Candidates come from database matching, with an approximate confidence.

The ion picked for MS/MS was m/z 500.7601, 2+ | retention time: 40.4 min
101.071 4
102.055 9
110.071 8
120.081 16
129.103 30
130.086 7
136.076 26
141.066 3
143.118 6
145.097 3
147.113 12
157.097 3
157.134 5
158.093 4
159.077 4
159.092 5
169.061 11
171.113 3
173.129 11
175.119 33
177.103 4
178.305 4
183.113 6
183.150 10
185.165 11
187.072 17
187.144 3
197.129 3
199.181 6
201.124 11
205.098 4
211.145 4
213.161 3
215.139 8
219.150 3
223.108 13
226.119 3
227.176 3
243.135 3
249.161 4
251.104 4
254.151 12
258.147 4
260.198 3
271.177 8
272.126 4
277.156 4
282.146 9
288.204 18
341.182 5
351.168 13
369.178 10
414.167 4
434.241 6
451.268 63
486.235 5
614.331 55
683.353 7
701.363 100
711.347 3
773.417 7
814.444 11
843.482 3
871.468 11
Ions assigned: 175.12 = y1, 288.20 = y2, 451.27 = y3, 614.33 = y4, 701.36 = y5, 814.44 = y6, 871.47 = y7, 187.07 = b2, 158.09 = y1-NH3, 271.18 = y2-NH3, 434.24 = y3-NH3, 683.35 = y5-H2O, 169.06 = b2-H2O, 282.15 = b3-H2O, 369.18 = b4-H2O, 102.06 = a1, 159.08 = a2, 143.12 = GL-CO internal, 171.11 = GL internal, 173.13 = LS-CO internal, 183.11 = LS-H2O internal, 201.12 = LS internal, 223.11 = SY-CO internal, 249.16 = YL-CO internal, 251.10 = SY internal, 258.15 = GLS internal, 277.16 = YL internal, 414.17 = SYY internal, 136.08 = immonium Y
Rank 1: EGLSYYLR (prob. 99%)
Chemical formula: C46H69N11O14; Mass error: +3.1 ppm; Bonds covered: 7 of 7; Measured neutral mass: 999.506 Da; Order not fixed by the main ion series: none

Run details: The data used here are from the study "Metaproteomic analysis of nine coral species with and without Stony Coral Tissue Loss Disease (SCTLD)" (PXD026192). Experimental condition: organism: Pseudodiploria clivosa; material: coral nubbin (tissue with skeleton). Peptides were generated by digestion with trypsin. Measured on Orbitrap Fusion Lumos.